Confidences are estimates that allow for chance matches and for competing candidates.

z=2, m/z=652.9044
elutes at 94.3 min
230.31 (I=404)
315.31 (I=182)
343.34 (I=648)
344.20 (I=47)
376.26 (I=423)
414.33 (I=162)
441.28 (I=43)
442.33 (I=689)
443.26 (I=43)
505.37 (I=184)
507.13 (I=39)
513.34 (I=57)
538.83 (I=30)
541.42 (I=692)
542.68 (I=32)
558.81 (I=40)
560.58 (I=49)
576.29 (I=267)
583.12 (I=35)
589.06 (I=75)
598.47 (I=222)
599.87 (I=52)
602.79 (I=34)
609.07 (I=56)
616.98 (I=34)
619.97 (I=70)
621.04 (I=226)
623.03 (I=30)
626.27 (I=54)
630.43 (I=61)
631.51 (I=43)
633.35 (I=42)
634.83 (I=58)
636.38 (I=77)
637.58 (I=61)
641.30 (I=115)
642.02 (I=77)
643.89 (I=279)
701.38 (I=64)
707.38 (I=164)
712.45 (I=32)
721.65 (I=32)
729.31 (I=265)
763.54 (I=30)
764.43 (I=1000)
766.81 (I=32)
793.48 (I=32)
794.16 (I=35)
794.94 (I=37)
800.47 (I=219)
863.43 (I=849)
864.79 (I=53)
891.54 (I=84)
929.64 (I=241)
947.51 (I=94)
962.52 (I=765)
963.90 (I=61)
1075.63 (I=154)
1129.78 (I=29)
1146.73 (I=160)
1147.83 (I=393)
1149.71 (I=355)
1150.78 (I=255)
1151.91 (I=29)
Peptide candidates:
- (tmt)-LVVGMAEK(tmt) [99%]
Share of listed intensity explained: 66%
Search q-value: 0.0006
From protein: Dynein-1-beta heavy chain (PAPYR_7517, A0ABQ8UCW4)
Protein positions: 133-140
Organism: Paratrimastix pyriformis
Order not shown by the fragments: none
Annotation: {"315.31": "a1", "343.34": "b1", "376.26": "y1", "414.33": "a2", "442.33": "b2", "443.26": "b2 isotope", "505.37": "y2", "513.34": "a3", "541.42": "b3", "576.29": "y3", "598.47": "b4", "643.89": "p-H2O^2", "707.38": "y4", "729.31": "b5", "764.43": "y5", "800.47": "b6", "863.43": "y6", "929.64": "b7", "962.52": "y7"}

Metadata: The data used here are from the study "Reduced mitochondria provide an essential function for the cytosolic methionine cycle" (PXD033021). The sample analysed here came from Paratrimastix pyriformis. Sample details: material: cells; tmt channels: differential centrifugation subcellular fractions (LOPIT). Proteolysis was carried out with trypsin. Mass spectrometer Orbitrap Fusion, fragmentation CID. Expect fragment mass errors of up to 0.5 m/z.